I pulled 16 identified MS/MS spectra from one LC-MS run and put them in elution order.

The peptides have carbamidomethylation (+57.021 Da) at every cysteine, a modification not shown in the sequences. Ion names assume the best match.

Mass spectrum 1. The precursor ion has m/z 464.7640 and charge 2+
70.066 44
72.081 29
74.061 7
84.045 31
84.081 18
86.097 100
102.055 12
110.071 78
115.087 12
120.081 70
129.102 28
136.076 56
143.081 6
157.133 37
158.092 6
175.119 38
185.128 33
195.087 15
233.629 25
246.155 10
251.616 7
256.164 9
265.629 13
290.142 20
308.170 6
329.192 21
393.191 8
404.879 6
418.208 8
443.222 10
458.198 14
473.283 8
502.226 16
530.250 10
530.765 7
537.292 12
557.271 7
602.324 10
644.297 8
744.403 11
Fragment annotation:
y1: 175.119
y4: 473.283
y5: 602.324
y7: 744.403
b2: 185.128
b3: 256.164
y1-NH3: 158.092
a2: 157.133
V immonium: 72.081
E-H2O immonium: 84.045
L/I immonium: 86.097
E immonium: 102.055
Peptide matches:
* IAAAEAQVR [0.99]
Chemical formula: C39H69N13O13
Theoretical neutral mass: 927.5138 Da
Mass error: -0.4 ppm
Matched intensity: 37%
Measured neutral mass: 927.513 Da

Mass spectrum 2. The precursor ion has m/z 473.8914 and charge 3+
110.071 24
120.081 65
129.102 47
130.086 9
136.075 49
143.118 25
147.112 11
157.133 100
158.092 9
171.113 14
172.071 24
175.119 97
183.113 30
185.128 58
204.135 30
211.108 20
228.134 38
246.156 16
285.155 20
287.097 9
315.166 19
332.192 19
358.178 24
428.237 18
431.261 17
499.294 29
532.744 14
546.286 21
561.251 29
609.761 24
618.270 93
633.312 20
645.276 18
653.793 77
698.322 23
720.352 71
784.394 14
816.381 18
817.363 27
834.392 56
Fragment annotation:
y1: 175.119
y6(2+): 358.178
y9(2+): 532.744
y10(2+): 561.251
y11(2+): 618.270
y12(2+): 653.793
b2: 185.128
y1-NH3: 158.092
y3-H2O: 428.237
y6-NH3: 698.322
y11-NH3(2+): 609.761
y12-NH3(2+): 645.276
a2: 157.133
internal NG: 172.071
internal NGD: 287.097
F immonium: 120.081
Peptide matches:
* IANGDFSPGDRDR [0.99]
Chemical formula: C58H90N20O22
Theoretical neutral mass: 1418.6539 Da
Mass error: -1.0 ppm
Matched intensity: 51%
Measured neutral mass: 1418.652 Da

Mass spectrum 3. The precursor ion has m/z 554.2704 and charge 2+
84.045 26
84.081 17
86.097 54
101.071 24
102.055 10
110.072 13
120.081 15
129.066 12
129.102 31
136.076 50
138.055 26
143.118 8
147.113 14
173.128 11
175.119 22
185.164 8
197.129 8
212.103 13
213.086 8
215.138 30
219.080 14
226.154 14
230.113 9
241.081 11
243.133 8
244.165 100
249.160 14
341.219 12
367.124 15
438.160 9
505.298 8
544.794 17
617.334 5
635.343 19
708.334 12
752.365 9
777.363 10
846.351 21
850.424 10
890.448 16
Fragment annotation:
y1: 147.113
y2: 244.165
y5: 635.343
y8: 850.424
y1-H2O: 129.102
y2-H2O: 226.154
y5-H2O: 617.334
b2-NH3: 241.081
b8-H2O: 846.351
a1: 101.071
a2: 230.113
internal DP: 213.086
E-H2O immonium: 84.045
K-NH3 immonium: 84.081
L/I immonium: 86.097
E immonium: 102.055
Y immonium: 136.076
Peptide matches:
* QEGSAYLDPK [0.90]
Chemical formula: C48H74N12O18
Theoretical neutral mass: 1106.5244 Da
Mass error: +1.7 ppm
Matched intensity: 58%
Measured neutral mass: 1106.526 Da

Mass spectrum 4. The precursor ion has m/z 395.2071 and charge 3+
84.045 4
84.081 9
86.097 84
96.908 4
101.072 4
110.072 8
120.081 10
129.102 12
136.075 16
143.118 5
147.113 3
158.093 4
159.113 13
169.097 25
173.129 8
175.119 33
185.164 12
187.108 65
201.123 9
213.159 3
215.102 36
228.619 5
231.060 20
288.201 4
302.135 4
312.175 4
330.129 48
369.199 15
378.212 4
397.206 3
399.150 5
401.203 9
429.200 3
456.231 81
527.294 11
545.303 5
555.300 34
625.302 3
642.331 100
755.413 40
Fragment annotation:
y1: 175.119
y2: 312.175
y3: 369.199
y4: 456.231
y4(2+): 228.619
y5: 555.300
y6: 642.331
y7: 755.413
y7(2+): 378.212
b2: 215.102
b3: 330.129
b4: 429.200
y1-NH3: 158.093
y6-NH3: 625.302
a2: 187.108
a3: 302.135
a4: 401.203
internal IS-CO: 173.129
internal VI-CO: 185.164
internal IS: 201.123
internal VI: 213.159
internal DD: 231.060
L/I immonium: 86.097
H immonium: 110.072
Peptide matches:
* VDDVISVSGHR [0.99]
Chemical formula: C49H82N16O18
Theoretical neutral mass: 1182.5993 Da
Mass error: +0.1 ppm
Matched intensity: 82%
Measured neutral mass: 1182.599 Da

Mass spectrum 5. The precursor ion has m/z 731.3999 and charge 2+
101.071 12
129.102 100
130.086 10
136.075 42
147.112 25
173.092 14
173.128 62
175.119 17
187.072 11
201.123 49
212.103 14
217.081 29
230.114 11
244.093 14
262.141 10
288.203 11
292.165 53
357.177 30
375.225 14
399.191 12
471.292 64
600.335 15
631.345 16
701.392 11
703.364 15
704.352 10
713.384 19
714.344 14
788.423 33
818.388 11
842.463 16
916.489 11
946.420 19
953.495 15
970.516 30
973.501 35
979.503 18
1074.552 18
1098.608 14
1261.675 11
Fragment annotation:
y1: 147.112
y4: 471.292
y5: 600.335
y7: 842.463
y8: 970.516
y9: 1098.608
y10: 1261.675
y10(2+): 631.345
b2: 201.123
y1-H2O: 129.102
y1-NH3: 130.086
y8-NH3: 953.495
b8-H2O: 973.501
a2: 173.128
internal PN: 212.103
internal YK: 292.165
Q immonium: 101.071
Y immonium: 136.075
Peptide matches:
* TVYKQEIEPNLK [0.99]
Chemical formula: C66H108N16O21
Theoretical neutral mass: 1460.7875 Da
Mass error: -1.5 ppm
Matched intensity: 62%
Measured neutral mass: 1460.785 Da

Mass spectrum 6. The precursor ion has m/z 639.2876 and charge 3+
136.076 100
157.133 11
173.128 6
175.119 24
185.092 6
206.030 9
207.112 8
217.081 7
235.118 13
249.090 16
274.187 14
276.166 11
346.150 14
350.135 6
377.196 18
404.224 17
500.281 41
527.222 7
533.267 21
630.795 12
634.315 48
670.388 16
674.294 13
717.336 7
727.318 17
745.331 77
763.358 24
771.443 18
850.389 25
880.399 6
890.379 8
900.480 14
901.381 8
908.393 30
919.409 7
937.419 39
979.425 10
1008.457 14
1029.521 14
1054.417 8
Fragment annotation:
y1: 175.119
y2: 276.166
y3: 404.224
y4: 533.267
y5: 634.315
y6: 763.358
y7: 850.389
y8: 937.419
y9: 1008.457
b2: 235.118
b4: 527.222
b5: 674.294
b6: 745.331
b7: 908.393
b8: 979.425
y8-H2O: 919.409
b3-H2O: 346.150
b6-H2O: 727.318
b7-H2O: 890.379
a6: 717.336
a7: 880.399
internal SE: 217.081
Y immonium: 136.076
Peptide matches:
* HPEYFAYASSETEQTR [0.99]
Chemical formula: C84H118N22O30
Theoretical neutral mass: 1914.8384 Da
Mass error: +1.3 ppm
Matched intensity: 71%
Measured neutral mass: 1914.841 Da

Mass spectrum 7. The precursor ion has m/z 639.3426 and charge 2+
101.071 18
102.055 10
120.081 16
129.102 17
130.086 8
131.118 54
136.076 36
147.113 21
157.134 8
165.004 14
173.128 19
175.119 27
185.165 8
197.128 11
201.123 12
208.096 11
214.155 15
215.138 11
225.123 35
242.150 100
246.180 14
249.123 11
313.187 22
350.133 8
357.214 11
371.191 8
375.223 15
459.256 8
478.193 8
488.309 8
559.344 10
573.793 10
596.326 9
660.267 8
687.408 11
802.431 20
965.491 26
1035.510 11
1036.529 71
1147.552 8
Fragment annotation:
y1: 147.113
y2: 246.180
y3: 375.223
y4: 488.309
y5: 559.344
y6: 687.408
y7: 802.431
y8: 965.491
y9: 1036.529
b2: 242.150
b3: 313.187
y1-H2O: 129.102
y1-NH3: 130.086
y3-H2O: 357.214
y10-NH3: 1147.552
y10-H2O(2+): 573.793
b2-NH3: 225.123
a2: 214.155
internal AYD: 350.133
internal QAYD: 478.193
Q immonium: 101.071
E immonium: 102.055
Y immonium: 136.076
Peptide matches:
* LQAYDQAIEVK [0.99]
Chemical formula: C57H92N14O19
Theoretical neutral mass: 1276.6663 Da
Mass error: +3.4 ppm
Matched intensity: 67%
Measured neutral mass: 1276.671 Da

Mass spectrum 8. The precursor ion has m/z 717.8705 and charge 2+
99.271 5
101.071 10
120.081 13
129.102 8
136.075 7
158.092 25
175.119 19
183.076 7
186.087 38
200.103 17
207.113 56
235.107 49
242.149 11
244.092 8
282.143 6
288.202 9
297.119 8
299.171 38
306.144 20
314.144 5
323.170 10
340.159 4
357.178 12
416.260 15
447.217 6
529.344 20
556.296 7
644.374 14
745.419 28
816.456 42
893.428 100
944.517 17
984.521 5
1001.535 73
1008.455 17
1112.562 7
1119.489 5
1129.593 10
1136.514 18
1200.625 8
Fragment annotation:
y1: 175.119
y2: 288.202
y3: 416.260
y4: 529.344
y5: 644.374
y6: 745.419
y7: 816.456
y8: 944.517
y9: 1001.535
y10: 1129.593
y11: 1200.625
b2: 235.107
b3: 306.144
y1-NH3: 158.092
y10-NH3: 1112.562
y10-H2O(2+): 556.296
a2: 207.113
internal QG: 186.087
internal AQ: 200.103
internal IQ: 242.149
internal QGQ: 314.144
internal DIQ: 357.178
Q immonium: 101.071
F immonium: 120.081
Peptide matches:
* SFAQGQATDIQIR [0.99]
Chemical formula: C61H99N19O21
Theoretical neutral mass: 1433.7263 Da
Mass error: +0.1 ppm
Matched intensity: 67%
Measured neutral mass: 1433.726 Da

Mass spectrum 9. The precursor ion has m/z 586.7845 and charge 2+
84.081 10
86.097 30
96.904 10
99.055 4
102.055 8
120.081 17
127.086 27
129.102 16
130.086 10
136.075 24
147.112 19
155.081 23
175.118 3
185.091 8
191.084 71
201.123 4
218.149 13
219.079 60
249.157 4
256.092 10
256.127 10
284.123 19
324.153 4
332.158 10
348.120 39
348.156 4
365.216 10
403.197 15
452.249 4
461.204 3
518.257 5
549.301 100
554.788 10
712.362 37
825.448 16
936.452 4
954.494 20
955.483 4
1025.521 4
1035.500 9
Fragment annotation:
y1: 147.112
y2: 218.149
y3: 365.216
y4: 452.249
y5: 549.301
y6: 712.362
y7: 825.448
y8: 954.494
y9: 1025.521
b2: 219.079
b3: 348.120
b4: 461.204
y1-H2O: 129.102
y1-NH3: 130.086
y2-NH3: 201.123
b2-CH4SO: 155.081
b3-CH4SO: 284.123
a2: 191.084
precursor-CH4SO(2+): 554.788
internal PS: 185.091
internal PSF: 332.158
internal YPS: 348.156
internal PSFA: 403.197
K-NH3 immonium: 84.081
L/I immonium: 86.097
E immonium: 102.055
F immonium: 120.081
Y immonium: 136.075
Peptide matches:
* M[Oxidation]AELYPSFAK [0.99]
Chemical formula: C54H81N11O16S
Theoretical neutral mass: 1171.5583 Da
Mass error: -3.3 ppm
Matched intensity: 87%
Measured neutral mass: 1171.554 Da

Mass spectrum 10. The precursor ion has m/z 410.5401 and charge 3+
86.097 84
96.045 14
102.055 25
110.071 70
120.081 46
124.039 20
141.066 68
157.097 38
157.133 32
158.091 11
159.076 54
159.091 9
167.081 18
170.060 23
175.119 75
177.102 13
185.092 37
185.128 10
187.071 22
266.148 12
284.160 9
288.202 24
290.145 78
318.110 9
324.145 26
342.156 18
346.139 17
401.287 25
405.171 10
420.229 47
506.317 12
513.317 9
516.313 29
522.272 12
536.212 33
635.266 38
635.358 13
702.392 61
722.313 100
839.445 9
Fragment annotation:
y1: 175.119
y2: 288.202
y3: 401.287
y4: 516.313
y5: 702.392
y6: 839.445
y6(2+): 420.229
y8(2+): 522.272
b2: 187.071
y1-NH3: 158.091
a2: 159.076
internal HW: 324.145
internal GFH: 342.156
L/I immonium: 86.097
E immonium: 102.055
H immonium: 110.071
F immonium: 120.081
W immonium: 159.091
Peptide matches:
* GEGFHWDLIR [0.99]
Chemical formula: C57H80N16O15
Theoretical neutral mass: 1228.5989 Da
Mass error: -0.4 ppm
Matched intensity: 51%
Measured neutral mass: 1228.598 Da

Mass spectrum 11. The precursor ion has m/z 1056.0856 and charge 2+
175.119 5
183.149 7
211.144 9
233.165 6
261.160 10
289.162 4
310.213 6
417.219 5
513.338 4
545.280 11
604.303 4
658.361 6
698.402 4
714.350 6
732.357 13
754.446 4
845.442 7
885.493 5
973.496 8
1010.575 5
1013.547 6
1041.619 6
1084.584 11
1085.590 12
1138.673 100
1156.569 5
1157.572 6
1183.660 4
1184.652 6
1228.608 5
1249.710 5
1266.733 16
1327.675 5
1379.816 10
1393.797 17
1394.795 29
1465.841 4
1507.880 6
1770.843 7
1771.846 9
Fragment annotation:
y5: 513.338
y9: 1041.619
y10: 1138.673
y11: 1266.733
y12: 1379.816
y14: 1507.880
y14(2+): 754.446
b2: 261.160
b5: 604.303
b7: 732.357
b8: 845.442
b9: 973.496
y11-NH3: 1249.710
b7-H2O: 714.350
a2: 233.165
internal PI-CO: 183.149
internal PI: 211.144
internal PIV: 310.213
Peptide matches:
* LFVEDGALQPPFQRPIVGK [0.90]
Chemical formula: C99H155N25O26
Theoretical neutral mass: 2110.1575 Da
Mass error: -0.4 ppm
Matched intensity: 57%
Measured neutral mass: 2110.157 Da

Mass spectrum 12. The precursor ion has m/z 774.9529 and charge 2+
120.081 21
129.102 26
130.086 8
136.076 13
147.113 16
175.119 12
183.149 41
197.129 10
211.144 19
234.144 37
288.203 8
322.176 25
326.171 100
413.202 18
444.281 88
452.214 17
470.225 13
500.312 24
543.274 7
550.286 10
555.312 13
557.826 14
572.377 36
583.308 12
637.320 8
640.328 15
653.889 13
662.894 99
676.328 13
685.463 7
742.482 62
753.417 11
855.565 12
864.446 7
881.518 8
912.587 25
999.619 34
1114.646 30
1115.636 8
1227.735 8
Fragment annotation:
y1: 147.113
y2: 234.144
y4: 444.281
y5: 572.377
y6: 685.463
y7: 742.482
y8: 855.565
y9: 912.587
y10: 999.619
y10(2+): 500.312
y11: 1114.646
y11(2+): 557.826
y12: 1227.735
y13(2+): 662.894
b3: 322.176
b5: 550.286
b6: 637.320
b9: 864.446
y1-H2O: 129.102
y1-NH3: 130.086
y13-H2O(2+): 653.889
b7-H2O: 676.328
a2: 197.129
internal IP-CO: 183.149
internal IP: 211.144
internal PLD: 326.171
internal PLDS: 413.202
internal PLDSG: 470.225
internal PLDSGI: 583.308
Peptide matches:
* [Gln->pyro-Glu]-QIPLDSGIGIKPISK [0.99]
Chemical formula: C71H121N17O21
Theoretical neutral mass: 1547.8923 Da
Mass error: -0.7 ppm
Matched intensity: 86%
Measured neutral mass: 1547.891 Da

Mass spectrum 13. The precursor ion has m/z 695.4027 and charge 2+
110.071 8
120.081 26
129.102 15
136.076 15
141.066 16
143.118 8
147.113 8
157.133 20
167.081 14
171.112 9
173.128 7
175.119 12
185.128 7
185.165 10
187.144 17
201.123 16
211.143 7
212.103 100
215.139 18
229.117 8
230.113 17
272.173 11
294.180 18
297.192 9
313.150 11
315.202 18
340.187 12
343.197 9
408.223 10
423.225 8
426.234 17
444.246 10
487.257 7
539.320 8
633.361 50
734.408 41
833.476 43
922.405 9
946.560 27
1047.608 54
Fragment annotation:
y1: 147.113
y2: 294.180
y3: 423.225
y5: 633.361
y6: 734.408
y7: 833.476
y8: 946.560
y9: 1047.608
b3: 230.113
b4: 343.197
b5: 444.246
y1-H2O: 129.102
b2-H2O: 141.066
b3-H2O: 212.103
b5-H2O: 426.234
b6-H2O: 539.320
a4: 315.202
internal AI-CO: 157.133
internal VT-CO: 173.128
internal AI: 185.128
internal IT-CO: 187.144
internal VT: 201.123
internal PL: 211.143
internal IT: 215.139
internal PLE: 340.187
internal PLEF: 487.257
F immonium: 120.081
Peptide matches:
* GTAITLVTPLEFK [0.99]
Chemical formula: C65H108N14O19
Theoretical neutral mass: 1388.7915 Da
Mass error: -0.5 ppm
Matched intensity: 82%
Measured neutral mass: 1388.791 Da

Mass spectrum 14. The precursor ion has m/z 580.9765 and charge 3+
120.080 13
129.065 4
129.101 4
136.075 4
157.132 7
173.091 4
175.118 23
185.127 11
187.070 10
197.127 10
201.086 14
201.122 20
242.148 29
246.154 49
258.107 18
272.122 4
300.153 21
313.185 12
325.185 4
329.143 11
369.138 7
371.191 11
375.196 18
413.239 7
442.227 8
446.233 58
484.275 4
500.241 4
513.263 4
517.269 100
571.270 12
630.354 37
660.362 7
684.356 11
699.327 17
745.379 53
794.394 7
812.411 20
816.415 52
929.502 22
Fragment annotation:
y1: 175.118
y2: 246.154
y3: 375.196
y4: 446.233
y5: 517.269
y6: 630.354
y7: 745.379
y8: 816.415
y9: 929.502
b2: 129.065
b3: 242.148
b4: 313.185
b5: 442.227
b6: 513.263
b8: 699.327
b9: 812.411
y5-NH3: 500.241
b9-H2O: 794.394
internal AI-CO: 157.132
internal AE-CO: 173.091
internal AI: 185.127
internal GE: 187.070
internal AE: 201.086
internal EAG: 258.107
internal AEA: 272.122
internal GEL: 300.153
internal AEAG: 329.143
internal AGEL: 371.191
internal GELL: 413.239
Peptide matches:
* GAIAEAGELLADIAAEAR [0.99]
Chemical formula: C74H125N21O27
Theoretical neutral mass: 1739.9054 Da
Mass error: +1.3 ppm
Matched intensity: 87%
Measured neutral mass: 1739.908 Da

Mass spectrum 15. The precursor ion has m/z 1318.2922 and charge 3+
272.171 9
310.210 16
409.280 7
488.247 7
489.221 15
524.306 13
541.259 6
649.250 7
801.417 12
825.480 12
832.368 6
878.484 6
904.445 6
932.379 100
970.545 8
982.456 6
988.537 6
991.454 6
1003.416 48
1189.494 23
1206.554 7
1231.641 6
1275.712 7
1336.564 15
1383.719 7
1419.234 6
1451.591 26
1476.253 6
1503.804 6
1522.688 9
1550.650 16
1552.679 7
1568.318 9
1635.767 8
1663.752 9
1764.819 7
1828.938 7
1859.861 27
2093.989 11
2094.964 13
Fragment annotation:
y4: 489.221
y5: 649.250
y7: 932.379
y8: 1003.416
y9: 1189.494
y10: 1336.564
y11: 1451.591
y12: 1550.650
y13: 1663.752
y15: 1859.861
b9: 832.368
b15: 1522.688
b16: 1635.767
b17: 1764.819
b20: 2093.989
b6-H2O: 541.259
internal LPV: 310.210
internal PVLV: 409.280
internal PVLVD: 524.306
Peptide matches:
* SATAEVSDASFKNDVLESELPVLVDFWAPWCGPCR [0.90]
Chemical formula: C176H262N44O56S2
Theoretical neutral mass: 3951.8448 Da
Mass error: +2.5 ppm
Matched intensity: 70%
Measured neutral mass: 3951.855 Da

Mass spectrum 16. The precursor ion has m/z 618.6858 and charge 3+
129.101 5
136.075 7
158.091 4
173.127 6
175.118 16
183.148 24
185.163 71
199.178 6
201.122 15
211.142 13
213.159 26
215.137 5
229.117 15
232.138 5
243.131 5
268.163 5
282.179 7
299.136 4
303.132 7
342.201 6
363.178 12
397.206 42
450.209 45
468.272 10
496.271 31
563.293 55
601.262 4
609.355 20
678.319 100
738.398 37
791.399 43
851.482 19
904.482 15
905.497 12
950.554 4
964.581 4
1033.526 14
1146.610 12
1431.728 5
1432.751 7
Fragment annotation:
y1: 175.118
y2: 232.138
y3: 363.178
y4: 450.209
y5: 563.293
y6: 678.319
y7: 791.399
y8: 904.482
y9: 1033.526
y10: 1146.610
y13: 1431.728
b2: 213.159
b6: 609.355
b9: 950.554
y1-NH3: 158.091
a2: 185.163
internal LS-CO: 173.127
internal PI-CO: 183.148
internal LS: 201.122
internal PI: 211.142
internal LE-CO: 215.137
internal ID: 229.117
internal LE: 243.131
internal PIA: 282.179
internal VLE: 342.201
internal PIAD: 397.206
internal PIADV: 496.271
Peptide matches:
* IVPIADVLELIDLSMGR [0.99]
Chemical formula: C83H144N20O25S
Theoretical neutral mass: 1853.0332 Da
Mass error: +1.3 ppm
Matched intensity: 83%
Measured neutral mass: 1853.036 Da

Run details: The biological material was derived from Phormidium sp. OSCR. Stable isotope probing with 13C-bicarbonate combined with metaproteomics was used to follow carbon transfer from the cyanobacterium Candidatus Phormidium alkaliphilum to heterotrophic members of an alkaliphilic soda-lake consortium. Cultures from a stirred photobioreactor received 2% 13C bicarbonate under a 16:8 h light:dark cycle. Samples were taken initially and at the end of each day and night over two days. Conditions of this sample: material: cell pellet; treatment: 13C-bicarbonate (2% 13C); setting: stirred photobioreactor, 16:8 h light:dark. The peptides come from proteins digested with trypsin. The spectra come from Q Exactive, and fragmentation was by HCD.